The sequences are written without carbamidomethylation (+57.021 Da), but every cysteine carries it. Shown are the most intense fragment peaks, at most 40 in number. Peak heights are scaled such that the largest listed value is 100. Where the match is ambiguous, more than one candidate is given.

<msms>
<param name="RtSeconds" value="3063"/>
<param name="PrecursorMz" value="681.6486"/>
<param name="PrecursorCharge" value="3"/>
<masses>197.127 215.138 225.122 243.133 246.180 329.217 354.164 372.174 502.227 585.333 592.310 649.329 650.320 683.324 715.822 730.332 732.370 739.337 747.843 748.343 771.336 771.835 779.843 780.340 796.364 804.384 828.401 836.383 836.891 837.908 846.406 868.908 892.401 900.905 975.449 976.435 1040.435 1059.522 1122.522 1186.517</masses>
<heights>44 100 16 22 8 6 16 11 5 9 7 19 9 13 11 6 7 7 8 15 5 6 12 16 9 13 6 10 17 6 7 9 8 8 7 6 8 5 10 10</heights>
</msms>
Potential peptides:
#1 EIELEDKFENM(ox)GAQM(ox)VK [99%]
Chemical formula: C86H139N21O32S2 | Precursor error: -4.7 ppm | Intensity explained: 71% | Neutral mass: 2041.924 Da | Residues the ladder does not order: E1-I2, E5-K7, F8-N10, A13-M15, V16-K17
Peak annotations:
ion	m/z
y2	246.180
y5	592.310
y6	649.329
y7	796.364
y10	1186.517
y13^2+	779.843
y14^2+	836.383
y15^2+	900.905
b2	243.133
b3	372.174
y3-CH4SO	329.217
y6-CH4SO	585.333
y7-CH4SO	732.370
y8-CH4SO	846.406
y9-CH4SO	975.449
y10-CH4SO	1122.522
y13-CH4SO^2+	747.843
y13-NH3^2+	771.336
y14-CH4SO^2+	804.384
y15-CH4SO^2+	868.908
b2-H2O	225.122
b3-H2O	354.164
a2	215.138
y13-NH3^2+ isotope	771.835
y13^2+ isotope	780.340
y14^2+ isotope	836.891

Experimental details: Protein cleavage by trypsin. The instrument was Orbitrap Fusion Lumos, and the fragmentation method was HCD.